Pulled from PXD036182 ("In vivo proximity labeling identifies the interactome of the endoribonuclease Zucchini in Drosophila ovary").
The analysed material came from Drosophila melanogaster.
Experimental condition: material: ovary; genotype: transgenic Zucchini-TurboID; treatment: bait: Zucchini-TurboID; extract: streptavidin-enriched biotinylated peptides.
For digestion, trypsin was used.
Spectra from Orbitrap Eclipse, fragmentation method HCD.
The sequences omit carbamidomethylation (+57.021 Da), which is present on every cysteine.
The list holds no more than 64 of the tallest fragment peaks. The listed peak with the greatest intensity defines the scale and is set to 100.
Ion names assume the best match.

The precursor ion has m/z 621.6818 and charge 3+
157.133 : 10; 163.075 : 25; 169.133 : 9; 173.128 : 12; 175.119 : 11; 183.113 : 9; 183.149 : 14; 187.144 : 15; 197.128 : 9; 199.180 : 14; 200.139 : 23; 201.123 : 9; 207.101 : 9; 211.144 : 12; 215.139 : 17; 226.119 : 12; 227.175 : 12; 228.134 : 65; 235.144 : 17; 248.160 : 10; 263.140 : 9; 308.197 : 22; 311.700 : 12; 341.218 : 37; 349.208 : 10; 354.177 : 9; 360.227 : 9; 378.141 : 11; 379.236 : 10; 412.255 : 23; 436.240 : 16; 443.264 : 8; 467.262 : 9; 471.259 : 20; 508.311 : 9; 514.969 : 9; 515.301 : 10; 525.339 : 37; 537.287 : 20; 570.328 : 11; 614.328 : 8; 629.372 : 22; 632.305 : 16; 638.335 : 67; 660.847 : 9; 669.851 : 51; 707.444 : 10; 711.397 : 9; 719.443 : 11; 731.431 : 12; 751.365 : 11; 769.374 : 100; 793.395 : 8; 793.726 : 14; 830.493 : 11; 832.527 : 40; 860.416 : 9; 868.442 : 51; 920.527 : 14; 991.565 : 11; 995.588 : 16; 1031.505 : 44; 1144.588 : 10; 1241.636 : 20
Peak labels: y2 +TK (248.160), y3 +T (349.208), y4 +S (436.240), y5 +T (537.287), y6 +T (638.335), y7 +M (769.374), y8 +V (868.442), y9 +Y (1031.505), y10 +L (1144.588), y11 +P (1241.636), y12^2 +P (669.851), b2 +IN (228.134), b3 +L (341.218), b5 +IA (525.339), b7 +PP (719.443), b8 +L (832.527), b9 +Y (995.588), y7-18 (751.365), y12-18^2 (660.847), b5-17 (508.311), a2 (200.139), internal-PL-28 (183.149), internal-LI-28 (199.180), internal-PL (211.144), internal-LI (227.175), internal-YV-28 (235.144), internal-YV (263.140), internal-PPL (308.197), internal-IAPP (379.236), internal-NLIA (412.255), internal-PPLY (471.259), internal-PPLYV (570.328)
Peptide call: INLIAPPLYVMTTSTTK
Certainty: near certain
Mods: none | Calculated mass: 1862.0223 Da | Backbone bonds with an ion: 13 of 16 | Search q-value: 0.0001 | Protein match: Eukaryotic translation initiation factor 2 subunit 1 (eIF2alpha, P41374) | Organism: Drosophila melanogaster
Probable co-eluting peptide: KVASMDVELTVEERNLLSVAYKNVIGAR (5+, m/z 621.74): y1 (175.119), y6 (629.372), b6 (632.305), b8 (860.416), y8 (920.527), y9 (991.565)